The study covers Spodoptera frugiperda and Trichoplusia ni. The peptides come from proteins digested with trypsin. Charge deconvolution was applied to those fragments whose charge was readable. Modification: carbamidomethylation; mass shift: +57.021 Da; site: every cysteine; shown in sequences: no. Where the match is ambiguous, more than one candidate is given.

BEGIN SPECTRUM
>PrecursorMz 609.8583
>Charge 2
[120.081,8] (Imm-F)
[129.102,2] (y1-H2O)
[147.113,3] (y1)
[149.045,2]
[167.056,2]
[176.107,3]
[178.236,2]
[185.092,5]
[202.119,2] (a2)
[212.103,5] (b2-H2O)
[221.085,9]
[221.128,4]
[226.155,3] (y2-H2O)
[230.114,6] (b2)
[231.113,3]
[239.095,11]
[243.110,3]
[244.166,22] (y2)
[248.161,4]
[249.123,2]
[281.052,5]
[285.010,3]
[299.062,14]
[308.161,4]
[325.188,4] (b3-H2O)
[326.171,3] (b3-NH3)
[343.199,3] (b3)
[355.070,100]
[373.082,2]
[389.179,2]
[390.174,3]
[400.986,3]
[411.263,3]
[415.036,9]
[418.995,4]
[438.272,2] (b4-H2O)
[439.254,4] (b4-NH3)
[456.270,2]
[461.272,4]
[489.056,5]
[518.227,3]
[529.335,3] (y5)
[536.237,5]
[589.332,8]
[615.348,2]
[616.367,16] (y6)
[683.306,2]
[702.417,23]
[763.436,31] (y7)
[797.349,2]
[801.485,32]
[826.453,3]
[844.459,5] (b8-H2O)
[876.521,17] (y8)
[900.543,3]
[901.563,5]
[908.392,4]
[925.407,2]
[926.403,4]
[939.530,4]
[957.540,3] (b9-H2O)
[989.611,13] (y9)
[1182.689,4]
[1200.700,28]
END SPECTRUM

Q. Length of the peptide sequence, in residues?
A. 11 residues in total.

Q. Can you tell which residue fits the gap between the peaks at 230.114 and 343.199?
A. Here the gap is 113.085, a match for leucine or isoleucine (L/I) with its residue mass of 113.084.

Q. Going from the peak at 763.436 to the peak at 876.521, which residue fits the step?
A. The gap comes to 113.085. The residue that fits is leucine or isoleucine (L/I), residue mass 113.084.

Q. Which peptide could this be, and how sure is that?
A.
  QTLLFSATLPK [0.99]

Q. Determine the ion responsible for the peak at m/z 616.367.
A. Ion: y6. m/z: 616.367. Corresponds to the last 6 residues (SATLPK), charge 1+.

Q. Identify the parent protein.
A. RNA helicase (LOC118268544, A0A9R0F6Q9, Spodoptera frugiperda), residues 217 to 227 (other genes whose proteins hold it: 2).

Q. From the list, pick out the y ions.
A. y1, y2, y5, y6, y7, y8 and y9.